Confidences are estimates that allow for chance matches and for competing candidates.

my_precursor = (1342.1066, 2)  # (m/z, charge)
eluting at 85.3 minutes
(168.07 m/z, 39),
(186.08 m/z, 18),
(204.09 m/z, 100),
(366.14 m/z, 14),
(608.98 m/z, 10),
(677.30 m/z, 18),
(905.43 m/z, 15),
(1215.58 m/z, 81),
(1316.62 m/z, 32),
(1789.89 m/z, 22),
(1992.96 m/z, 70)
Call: FLN[Glycan:HexNAc2Hex3]VTPNVEVNVEC[Carbamidomethyl]R with an M+1 precursor, probability 0.90
Explained intensity: 98%
Bond coverage: 4 of 14
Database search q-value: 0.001
Protein match: Sodium/potassium-transporting ATPase subunit beta-2 (ATP1B2, P14415)
Position in protein: 248-262
Protein's organism: Homo sapiens
Observed mass: 2682.199 Da (M+1 peak)
What each peak is:
m/z 168.07: HexNAc-2H2O
m/z 186.08: HexNAc-H2O
m/z 204.09: HexNAc
m/z 366.14: HexHexNAc
m/z 677.30: y5
m/z 905.43: y7
m/z 1215.58: y10
m/z 1316.62: y11
m/z 1789.89: Y0
m/z 1992.96: Y1

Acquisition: The sample derives from Homo sapiens. Recorded for this sample: material: retinal pigment epithelium, organelle-enriched fraction; clinical group: early AMD (Minnesota Grading System stage 2). The proteins underwent trypsin digestion. The mass spectrometer was Orbitrap Fusion Lumos.